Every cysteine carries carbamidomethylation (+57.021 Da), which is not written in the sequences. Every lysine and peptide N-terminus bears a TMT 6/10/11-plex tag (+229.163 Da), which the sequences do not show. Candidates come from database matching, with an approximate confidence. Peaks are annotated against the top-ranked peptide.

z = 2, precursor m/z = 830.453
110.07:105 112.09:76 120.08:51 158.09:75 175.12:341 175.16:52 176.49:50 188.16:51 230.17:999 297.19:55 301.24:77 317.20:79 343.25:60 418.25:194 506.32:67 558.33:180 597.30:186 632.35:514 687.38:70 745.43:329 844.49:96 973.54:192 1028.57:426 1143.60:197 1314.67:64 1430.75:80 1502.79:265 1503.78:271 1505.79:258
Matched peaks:
ion	m/z
y1	175.12
y5	558.33
y6	687.38
y9	1028.57
y10	1143.60
b1	317.20
b2	418.25
b4	632.35
b5	745.43
b6	844.49
b7	973.54
y1-NH3	158.09
imm(R-NH3)	112.09
intact tag	230.17
Potential peptides:
1. STVDIVEEGVNLR, probability 99%
Modified residues: only the fixed ones
Chemical formula: C68[13C]4H123N18[15N]O25
Intensity explained: 69%
Backbone bonds with an ion: 9 of 12
Organism: Danio rerio
Order not fixed by the main ion series: G9-L12

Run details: Organism(s): Danio rerio. Sample conditions: material: testis; time: 21 days exposure. The peptides result from digestion with trypsin. The instrument used was Q Exactive.